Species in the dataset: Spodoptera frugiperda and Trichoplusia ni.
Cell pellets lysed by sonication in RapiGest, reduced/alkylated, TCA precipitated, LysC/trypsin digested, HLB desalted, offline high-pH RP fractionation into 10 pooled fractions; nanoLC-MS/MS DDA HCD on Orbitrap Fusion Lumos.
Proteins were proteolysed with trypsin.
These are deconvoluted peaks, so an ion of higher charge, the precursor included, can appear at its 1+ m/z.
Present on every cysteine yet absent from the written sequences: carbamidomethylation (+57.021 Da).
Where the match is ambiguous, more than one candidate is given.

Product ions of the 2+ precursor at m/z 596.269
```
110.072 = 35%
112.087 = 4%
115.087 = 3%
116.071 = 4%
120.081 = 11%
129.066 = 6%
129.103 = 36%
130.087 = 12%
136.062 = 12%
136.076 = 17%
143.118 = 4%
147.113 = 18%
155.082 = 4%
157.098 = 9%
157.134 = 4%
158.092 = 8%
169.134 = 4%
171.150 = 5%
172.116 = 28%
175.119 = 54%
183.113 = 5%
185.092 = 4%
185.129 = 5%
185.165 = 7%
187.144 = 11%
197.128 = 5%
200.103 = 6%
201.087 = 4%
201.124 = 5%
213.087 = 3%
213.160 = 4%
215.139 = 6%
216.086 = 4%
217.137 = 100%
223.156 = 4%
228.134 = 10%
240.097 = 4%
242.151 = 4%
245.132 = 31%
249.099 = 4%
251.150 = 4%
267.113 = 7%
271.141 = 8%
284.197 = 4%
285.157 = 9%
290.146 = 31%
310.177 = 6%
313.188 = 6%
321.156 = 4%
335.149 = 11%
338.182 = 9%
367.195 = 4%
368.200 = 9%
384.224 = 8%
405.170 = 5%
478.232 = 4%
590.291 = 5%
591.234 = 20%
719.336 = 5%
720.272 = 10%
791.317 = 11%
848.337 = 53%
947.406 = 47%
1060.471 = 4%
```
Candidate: MIVGAEGEDDR (0.99)
Calculated mass: 1190.5238 Da | Share of listed intensity explained: 57% | Bonds covered: 8 of 10 | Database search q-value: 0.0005
Annotated peaks:
```
110.072 = 35% [?]
112.087 = 4% [imm(R-17)]
115.087 = 3% [?]
116.071 = 4% [?]
120.081 = 11% [?]
129.066 = 6% [internal GA]
129.103 = 36% [internal VG-28]
130.087 = 12% [?]
136.062 = 12% [?]
136.076 = 17% [?]
143.118 = 4% [?]
147.113 = 18% [?]
155.082 = 4% [?]
157.098 = 9% [internal VG]
157.134 = 4% [?]
158.092 = 8% [y1-17]
169.134 = 4% [?]
171.150 = 5% [?]
172.116 = 28% [?]
175.119 = 54% [y1]
183.113 = 5% [?]
185.092 = 4% [?]
185.129 = 5% [?]
185.165 = 7% [internal IV-28]
187.144 = 11% [?]
197.128 = 5% [?]
200.103 = 6% [?]
201.087 = 4% [internal AE]
201.124 = 5% [?]
213.087 = 3% [?]
213.160 = 4% [internal IV]
215.139 = 6% [?]
216.086 = 4% [?]
217.137 = 100% [a2]
223.156 = 4% [?]
228.134 = 10% [internal VGA]
240.097 = 4% [?]
242.151 = 4% [?]
245.132 = 31% [b2]
249.099 = 4% [?]
251.150 = 4% [?]
267.113 = 7% [?]
271.141 = 8% [?]
284.197 = 4% [?]
285.157 = 9% [?]
290.146 = 31% [y2]
310.177 = 6% [?]
313.188 = 6% [?]
321.156 = 4% [?]
335.149 = 11% [?]
338.182 = 9% [?]
367.195 = 4% [?]
368.200 = 9% [?]
384.224 = 8% [?]
405.170 = 5% [y3]
478.232 = 4% [?]
590.291 = 5% [?]
591.234 = 20% [y5]
719.336 = 5% [?]
720.272 = 10% [y6]
791.317 = 11% [y7]
848.337 = 53% [y8]
947.406 = 47% [y9]
1060.471 = 4% [?]
```